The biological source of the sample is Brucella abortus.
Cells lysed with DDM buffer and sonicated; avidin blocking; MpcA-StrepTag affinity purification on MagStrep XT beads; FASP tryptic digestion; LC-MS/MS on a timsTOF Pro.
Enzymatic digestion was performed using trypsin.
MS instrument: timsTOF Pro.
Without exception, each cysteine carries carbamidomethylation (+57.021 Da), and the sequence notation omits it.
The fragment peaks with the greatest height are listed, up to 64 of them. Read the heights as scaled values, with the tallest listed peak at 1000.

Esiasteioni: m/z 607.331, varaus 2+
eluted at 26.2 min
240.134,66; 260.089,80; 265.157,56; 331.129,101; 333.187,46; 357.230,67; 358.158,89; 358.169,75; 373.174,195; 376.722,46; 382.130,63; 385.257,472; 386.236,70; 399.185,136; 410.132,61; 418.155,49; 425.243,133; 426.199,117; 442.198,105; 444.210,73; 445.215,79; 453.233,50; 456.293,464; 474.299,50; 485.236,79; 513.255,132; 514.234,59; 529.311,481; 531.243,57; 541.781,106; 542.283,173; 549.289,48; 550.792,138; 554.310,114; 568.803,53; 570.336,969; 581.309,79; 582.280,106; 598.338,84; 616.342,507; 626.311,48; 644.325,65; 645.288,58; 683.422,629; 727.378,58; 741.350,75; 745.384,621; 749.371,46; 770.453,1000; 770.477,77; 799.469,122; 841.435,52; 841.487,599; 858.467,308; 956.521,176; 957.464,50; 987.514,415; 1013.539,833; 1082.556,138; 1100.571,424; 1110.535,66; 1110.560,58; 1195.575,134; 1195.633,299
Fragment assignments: y7 770.45 | y5 570.34 | y10 1013.54 | y6 683.42 | y8 841.49 | y3 385.26 | y4 456.29 | y11 1100.57 | b4 373.17 | y9 956.52 | y11(2+) 550.79 | y11-18 1082.56 | b5-18 426.20 | y11-18(2+) 541.78 | SGD internal 260.09 | b5 444.21 | b3-18 240.13 | b7 644.33 | b6 531.24 | b7-18 626.31 | y7-18(2+) 376.72
Top candidate: LSGDASLNAPLR
How sure: 99%
Runners-up: none in contention
Mods: none
Elemental formula: C51H88N16O18
Share of listed intensity explained: 55%
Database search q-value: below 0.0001
Species: Brucella abortus
Neutral mass: 1212.647 Da
Probably co-isolated: EVELESPVTGR, charge 2, m/z 608.31; its peaks: y3 333.19 | b3 358.16 | y5 529.31 | y6 616.34 | y7 745.38 | y8 858.47 | y9 987.51